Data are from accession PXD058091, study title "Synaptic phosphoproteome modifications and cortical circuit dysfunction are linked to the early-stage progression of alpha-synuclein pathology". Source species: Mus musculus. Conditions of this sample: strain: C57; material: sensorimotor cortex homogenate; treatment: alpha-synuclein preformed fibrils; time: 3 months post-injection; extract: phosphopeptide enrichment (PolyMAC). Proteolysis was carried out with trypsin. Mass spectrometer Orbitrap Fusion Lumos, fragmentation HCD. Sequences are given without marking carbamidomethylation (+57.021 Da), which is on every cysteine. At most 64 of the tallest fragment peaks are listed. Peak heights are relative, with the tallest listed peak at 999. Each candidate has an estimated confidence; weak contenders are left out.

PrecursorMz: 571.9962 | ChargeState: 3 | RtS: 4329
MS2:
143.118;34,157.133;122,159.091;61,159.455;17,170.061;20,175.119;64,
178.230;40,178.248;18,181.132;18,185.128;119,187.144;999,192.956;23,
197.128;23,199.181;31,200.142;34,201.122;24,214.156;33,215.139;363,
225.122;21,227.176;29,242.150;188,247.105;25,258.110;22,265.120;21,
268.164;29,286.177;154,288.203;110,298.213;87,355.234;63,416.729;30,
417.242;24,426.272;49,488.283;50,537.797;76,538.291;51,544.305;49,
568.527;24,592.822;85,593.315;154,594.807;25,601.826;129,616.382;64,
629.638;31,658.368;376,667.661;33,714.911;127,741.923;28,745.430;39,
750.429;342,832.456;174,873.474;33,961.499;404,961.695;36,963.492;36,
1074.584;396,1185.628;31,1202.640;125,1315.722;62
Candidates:
* TLAILQIESEKAELR, probability 99%
PTMs: none
Explained intensity: 89%
Cleavages seen: 13 of 14
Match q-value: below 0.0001
Protein's organism: Mus musculus
Order not fixed by the main ion series: T1-L2
Matched peaks: 157.133 int LA-28; 175.119 y1; 185.128 int LA; 187.144 a2; 197.128 b2-18; 199.181 int IL-28; 200.142 int KA; 214.156 int LQ-28; 215.139 b2; 227.176 int IL; 242.150 int LQ; 268.164 b3-18; 286.177 b3; 288.203 y2; 298.213 int LAI; 355.234 int ILQ; 416.729 y7^2; 417.242 y3; 426.272 int AILQ; 488.283 y4; 537.797 y9^2; 592.822 y10-18^2; 593.315 y10-17^2; 601.826 y10^2; 616.382 y5; 658.368 y11^2; 714.911 y12^2; 741.923 y13-17^2; 745.430 y6; 750.429 y13^2; 832.456 y7; 961.499 y8; 1074.584 y9; 1185.628 y10-17; 1202.640 y10; 1315.722 y11